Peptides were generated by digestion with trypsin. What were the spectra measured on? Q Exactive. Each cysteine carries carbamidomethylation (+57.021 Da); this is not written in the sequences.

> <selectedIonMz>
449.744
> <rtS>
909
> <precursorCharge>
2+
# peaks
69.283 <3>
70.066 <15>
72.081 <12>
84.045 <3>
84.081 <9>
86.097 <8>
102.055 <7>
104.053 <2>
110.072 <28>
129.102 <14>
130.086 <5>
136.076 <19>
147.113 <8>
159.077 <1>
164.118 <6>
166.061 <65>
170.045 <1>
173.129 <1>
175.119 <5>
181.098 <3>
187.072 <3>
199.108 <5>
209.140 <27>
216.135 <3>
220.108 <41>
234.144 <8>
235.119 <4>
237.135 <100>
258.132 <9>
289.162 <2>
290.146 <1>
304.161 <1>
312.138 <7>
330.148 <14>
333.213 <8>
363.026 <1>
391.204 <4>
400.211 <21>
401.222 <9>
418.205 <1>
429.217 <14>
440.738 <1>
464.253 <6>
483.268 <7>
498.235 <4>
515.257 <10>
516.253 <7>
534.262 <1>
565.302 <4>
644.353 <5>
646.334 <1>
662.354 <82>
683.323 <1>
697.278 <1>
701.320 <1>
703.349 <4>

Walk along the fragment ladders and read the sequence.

The neutral mass of the precursor (m/z 449.744, 2+) is 897.473 Da.

y series, read from the C-terminus, starting from water plus a proton (19.018):
y1 147.113: +128.095 = K
y2 234.144: +87.031 = S
y3 333.213: +99.069 = V
y4 464.253: +131.040 = M
y5 565.302: +101.049 = T
y6 662.354: +97.052 = P
Subtracting the last y ion from MH+: 236.13 = a gap that could be H + V

Partial sequence: (236.13 Da)PTMVSK.

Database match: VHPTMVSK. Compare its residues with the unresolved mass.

VH weighs 236.127, for the gap of 236.13.
Its calculated mass is 897.474 Da, and the precursor gives 897.473.

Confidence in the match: 99%
Marked peaks:
immonium P 70.066
immonium V 72.081
immonium K-NH3 84.081
immonium M 104.053
immonium H 110.072
y1-H2O 129.102
y1-NH3 130.086
y1 147.113
PT-H2O internal 181.098
PT internal 199.108
a2 209.140
y2-H2O 216.135
y2 234.144
HP internal 235.119
b2 237.135
PTM-H2O internal 312.138
PTM internal 330.148
y3 333.213
y7-H2O++ 391.204
y7++ 400.211
PTMV internal 429.217
parent-H2O++ 440.738
y4 464.253
PTMVS internal 516.253
y5 565.302
y6 662.354